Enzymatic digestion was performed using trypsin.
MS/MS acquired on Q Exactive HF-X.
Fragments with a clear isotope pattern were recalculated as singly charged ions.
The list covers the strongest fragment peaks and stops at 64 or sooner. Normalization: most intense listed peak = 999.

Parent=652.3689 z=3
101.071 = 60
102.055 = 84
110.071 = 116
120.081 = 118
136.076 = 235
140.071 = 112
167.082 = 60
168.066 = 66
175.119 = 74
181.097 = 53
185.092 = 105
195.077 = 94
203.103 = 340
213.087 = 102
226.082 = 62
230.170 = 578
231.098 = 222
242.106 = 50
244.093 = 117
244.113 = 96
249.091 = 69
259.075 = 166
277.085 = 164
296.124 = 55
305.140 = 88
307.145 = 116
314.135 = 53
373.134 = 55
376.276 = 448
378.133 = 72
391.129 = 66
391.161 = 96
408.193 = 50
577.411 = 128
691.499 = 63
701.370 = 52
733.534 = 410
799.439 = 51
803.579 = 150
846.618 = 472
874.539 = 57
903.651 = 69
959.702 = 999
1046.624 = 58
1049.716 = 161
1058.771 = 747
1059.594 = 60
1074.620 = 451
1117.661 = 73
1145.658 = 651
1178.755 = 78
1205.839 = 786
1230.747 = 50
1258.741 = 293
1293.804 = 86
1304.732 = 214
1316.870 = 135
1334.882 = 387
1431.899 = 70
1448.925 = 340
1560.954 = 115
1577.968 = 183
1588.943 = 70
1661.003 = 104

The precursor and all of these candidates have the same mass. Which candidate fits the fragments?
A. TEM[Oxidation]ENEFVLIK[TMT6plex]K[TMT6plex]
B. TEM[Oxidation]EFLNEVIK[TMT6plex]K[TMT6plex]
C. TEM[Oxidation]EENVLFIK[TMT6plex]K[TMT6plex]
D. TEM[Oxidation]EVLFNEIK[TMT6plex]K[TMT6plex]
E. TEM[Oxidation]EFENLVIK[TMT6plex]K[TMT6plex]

Option A: TEM[Oxidation]ENEFVLIK[TMT6plex]K[TMT6plex].

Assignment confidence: near certain, 99%
Fragment annotation: [(102.055, "E immonium"), (120.081, "F immonium"), (203.103, "a2"), (213.087, "b2-H2O"), (226.082, "int. EN-H2O"), (230.170, "whole tag"), (231.098, "b2"), (244.093, "int. EN"), (249.091, "int. EM[Oxidation]-CO"), (259.075, "int. EM[Oxidation]-H2O"), (277.085, "int. EM[Oxidation]"), (314.135, "b3-CH4SO"), (373.134, "int. ENE"), (376.276, "y1"), (378.133, "b3"), (391.129, "int. M[Oxidation]EN"), (391.161, "int. NEF"), (733.534, "y2"), (846.618, "y3"), (959.702, "y4"), (1058.771, "y5"), (1205.839, "y6"), (1316.870, "y7-H2O"), (1334.882, "y7"), (1431.899, "y8-NH3"), (1448.925, "y8"), (1560.954, "y9-NH3"), (1577.968, "y9"), (1661.003, "y10-CH4SO")]